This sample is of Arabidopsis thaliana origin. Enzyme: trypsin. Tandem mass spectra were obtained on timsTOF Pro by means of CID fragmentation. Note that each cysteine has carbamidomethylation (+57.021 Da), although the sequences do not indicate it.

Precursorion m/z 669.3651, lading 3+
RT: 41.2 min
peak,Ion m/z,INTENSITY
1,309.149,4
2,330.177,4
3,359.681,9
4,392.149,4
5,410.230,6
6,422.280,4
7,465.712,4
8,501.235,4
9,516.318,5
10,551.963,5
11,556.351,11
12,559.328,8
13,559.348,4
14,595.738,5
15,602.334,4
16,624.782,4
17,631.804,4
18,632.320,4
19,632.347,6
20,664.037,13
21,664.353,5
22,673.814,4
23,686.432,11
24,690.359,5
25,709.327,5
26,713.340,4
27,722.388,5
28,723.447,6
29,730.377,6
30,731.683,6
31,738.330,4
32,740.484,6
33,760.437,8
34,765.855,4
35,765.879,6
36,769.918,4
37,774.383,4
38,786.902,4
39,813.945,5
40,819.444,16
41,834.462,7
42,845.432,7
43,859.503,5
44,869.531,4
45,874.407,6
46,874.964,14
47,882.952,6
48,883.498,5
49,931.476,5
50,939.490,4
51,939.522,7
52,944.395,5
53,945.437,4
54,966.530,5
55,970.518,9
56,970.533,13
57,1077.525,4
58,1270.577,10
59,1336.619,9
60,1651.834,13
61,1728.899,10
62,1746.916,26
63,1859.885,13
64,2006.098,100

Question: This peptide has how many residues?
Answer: The peptide is 17 residues long.

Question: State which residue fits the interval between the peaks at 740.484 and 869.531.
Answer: A residue mass of 129.043, that of glutamate (E), matches the observed gap of 129.047.

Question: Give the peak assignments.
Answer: y5 = 632.32 | y6 = 760.44 | y7 = 859.50 | y11^2 = 690.36 | y14 = 1651.83 | y15^2 = 882.95 | y16^2 = 939.49 | b5 = 556.35 | b7 = 740.48 | b8 = 869.53 | b15 = 1746.92 | b7-NH3 = 723.45 | b9-H2O = 966.53 | b15-H2O = 1728.90 | parent = 2006.10

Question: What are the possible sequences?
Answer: {"KLINSAIEDYVKQEDLK": "99%"}